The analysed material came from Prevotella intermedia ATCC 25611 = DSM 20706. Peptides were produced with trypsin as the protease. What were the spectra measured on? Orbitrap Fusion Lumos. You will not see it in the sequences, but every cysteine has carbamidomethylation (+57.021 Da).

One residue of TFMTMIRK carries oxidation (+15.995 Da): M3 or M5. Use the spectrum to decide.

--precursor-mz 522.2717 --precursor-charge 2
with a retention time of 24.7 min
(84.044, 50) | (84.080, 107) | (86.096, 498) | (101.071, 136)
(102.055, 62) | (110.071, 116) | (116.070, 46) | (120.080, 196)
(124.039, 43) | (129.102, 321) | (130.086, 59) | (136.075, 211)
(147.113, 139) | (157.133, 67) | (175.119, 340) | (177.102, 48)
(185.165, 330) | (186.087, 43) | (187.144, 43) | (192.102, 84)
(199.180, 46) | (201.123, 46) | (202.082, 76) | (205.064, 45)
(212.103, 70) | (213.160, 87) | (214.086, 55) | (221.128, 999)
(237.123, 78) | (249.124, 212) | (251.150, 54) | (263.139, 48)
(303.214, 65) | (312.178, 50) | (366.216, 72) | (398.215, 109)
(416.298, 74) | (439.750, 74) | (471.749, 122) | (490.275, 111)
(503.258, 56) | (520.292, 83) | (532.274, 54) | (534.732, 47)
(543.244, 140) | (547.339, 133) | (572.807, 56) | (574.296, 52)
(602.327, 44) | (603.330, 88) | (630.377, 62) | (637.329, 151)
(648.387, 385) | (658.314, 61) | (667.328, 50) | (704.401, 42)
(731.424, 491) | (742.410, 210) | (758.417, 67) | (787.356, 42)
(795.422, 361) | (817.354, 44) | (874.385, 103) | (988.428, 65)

The peptide is TFM[+15.9949]TMIRK, with the modification on M3. y4 at 547.339 and y5 at 648.387: consistent with M3, not with M5.

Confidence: 99%
Annotation: a2 = 221.128, imm(L/I) = 86.096, y6-CH4SO = 731.424, y5 = 648.387, y6 = 795.422, y1-H2O = 129.102, b2 = 249.124, imm(F) = 120.080, y1 = 147.113, y4 = 547.339, y7++ = 471.749, precursor-CH4SO++ = 490.275, y6++ = 398.215, imm(K-NH3) = 84.080, y3 = 416.298, y7-CH4SO++ = 439.750, y6-CH4SO++ = 366.216, y2 = 303.214, y5-H2O = 630.377, y1-NH3 = 130.086
Likely also present: VIYTPNSECSVHR/3 at m/z 521.25, with y1 = 175.119, b2 = 213.160, y2 = 312.178, y5 = 658.314, y6 = 787.356, y7 = 874.385, y8 = 988.428